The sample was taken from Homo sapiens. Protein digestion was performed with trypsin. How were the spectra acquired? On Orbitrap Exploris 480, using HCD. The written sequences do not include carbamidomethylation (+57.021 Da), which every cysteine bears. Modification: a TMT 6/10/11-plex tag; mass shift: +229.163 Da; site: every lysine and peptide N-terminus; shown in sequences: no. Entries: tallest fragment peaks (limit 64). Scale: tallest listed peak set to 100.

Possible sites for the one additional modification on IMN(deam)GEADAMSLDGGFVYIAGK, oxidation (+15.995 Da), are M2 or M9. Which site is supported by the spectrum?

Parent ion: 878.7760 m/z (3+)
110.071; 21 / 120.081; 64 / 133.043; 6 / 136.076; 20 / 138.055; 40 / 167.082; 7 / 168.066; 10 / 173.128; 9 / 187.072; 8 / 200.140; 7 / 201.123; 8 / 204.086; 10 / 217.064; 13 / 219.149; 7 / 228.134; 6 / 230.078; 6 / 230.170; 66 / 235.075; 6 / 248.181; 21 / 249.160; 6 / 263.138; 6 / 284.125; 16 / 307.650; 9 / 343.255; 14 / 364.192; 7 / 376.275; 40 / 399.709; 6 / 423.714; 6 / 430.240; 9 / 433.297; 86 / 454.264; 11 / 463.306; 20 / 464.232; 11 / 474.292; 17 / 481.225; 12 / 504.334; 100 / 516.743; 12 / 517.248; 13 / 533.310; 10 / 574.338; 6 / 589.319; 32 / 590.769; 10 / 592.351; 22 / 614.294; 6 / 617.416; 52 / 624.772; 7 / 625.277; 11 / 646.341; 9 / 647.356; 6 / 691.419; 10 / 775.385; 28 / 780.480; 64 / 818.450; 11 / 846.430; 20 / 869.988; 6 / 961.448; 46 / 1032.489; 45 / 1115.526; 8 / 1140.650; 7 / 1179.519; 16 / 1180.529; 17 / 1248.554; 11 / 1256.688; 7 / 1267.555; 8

Modification at M9 explains b3+ at 589.319, b7+ at 961.448 and b8+ at 1032.489; modification at M2 does not. It is on M9, making the peptide IMN(deam)GEADAM(ox)SLDGGFVYIAGK.

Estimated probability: 99%
Interpreted peaks: {"376.28": "y1+", "433.30": "y2+", "504.33": "y3+", "617.42": "y4+", "780.48": "y5+", "1140.65": "y9+", "343.26": "b1+", "474.29": "b2+", "589.32": "b3+", "646.34": "b4+", "775.39": "b5+", "846.43": "b6+", "961.45": "b7+", "1032.49": "b8+", "1179.52": "b9+", "1115.53": "b9-CH4SO+", "173.13": "internal SL-CO", "187.07": "internal GE", "201.12": "internal SL", "217.06": "internal M(ox)S-H2O", "230.08": "internal DGG", "235.08": "internal M(ox)S", "263.14": "internal VY", "120.08": "imm F", "136.08": "imm Y", "230.17": "whole tag", "1180.53": "b9+ 13C"}